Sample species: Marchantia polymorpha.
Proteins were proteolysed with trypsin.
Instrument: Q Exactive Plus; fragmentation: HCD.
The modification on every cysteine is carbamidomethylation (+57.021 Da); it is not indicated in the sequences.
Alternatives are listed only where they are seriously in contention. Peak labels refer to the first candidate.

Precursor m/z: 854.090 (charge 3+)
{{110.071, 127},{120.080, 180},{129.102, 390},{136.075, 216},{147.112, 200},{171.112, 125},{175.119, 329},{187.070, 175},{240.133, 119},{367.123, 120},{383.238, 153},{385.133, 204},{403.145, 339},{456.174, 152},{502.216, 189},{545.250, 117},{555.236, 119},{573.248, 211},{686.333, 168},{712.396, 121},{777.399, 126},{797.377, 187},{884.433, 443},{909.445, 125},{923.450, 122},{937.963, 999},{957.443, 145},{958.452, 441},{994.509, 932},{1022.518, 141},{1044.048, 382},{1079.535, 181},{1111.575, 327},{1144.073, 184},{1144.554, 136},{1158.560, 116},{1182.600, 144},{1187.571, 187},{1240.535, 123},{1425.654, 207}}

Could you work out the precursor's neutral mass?
From (m/z − 1.00728) × 3 we get 2559.248 Da.

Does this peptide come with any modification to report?
Yes. To be listed: deamidation on N2.

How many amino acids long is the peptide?
Length: 26 residues.

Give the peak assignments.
{"y1": 147.112, "y3": 383.238, "y6": 712.396, "y8": 884.433, "y11": 1111.575, "y12": 1182.600, "y16(2+)": 777.399, "y18(2+)": 909.445, "y19(2+)": 937.963, "y20(2+)": 994.509, "y21(2+)": 1044.048, "y23(2+)": 1144.073, "b2": 187.070, "b4": 403.145, "b6": 573.248, "b7": 686.333, "y1-H2O": 129.102, "b4-H2O": 385.133, "b5-H2O": 456.174, "b6-H2O": 555.236, "a6": 545.250, "internal AV": 171.112, "immonium H": 110.071, "immonium Y": 136.075}

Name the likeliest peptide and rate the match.
- AN(+0.98)SEAVLGTYKGDAAGGLGDESLHVK	95%

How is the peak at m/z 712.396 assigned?
m/z 712.396 represents y6, namely the last 6 residues (ESLHVK), charge 1+.

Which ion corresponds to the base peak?
m/z 937.963 is assigned as y19(2+), that is, the last 19 residues (GTYKGDAAGGLGDESLHVK), charge 2+.

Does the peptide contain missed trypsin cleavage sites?
Total missed: 1 (after K11).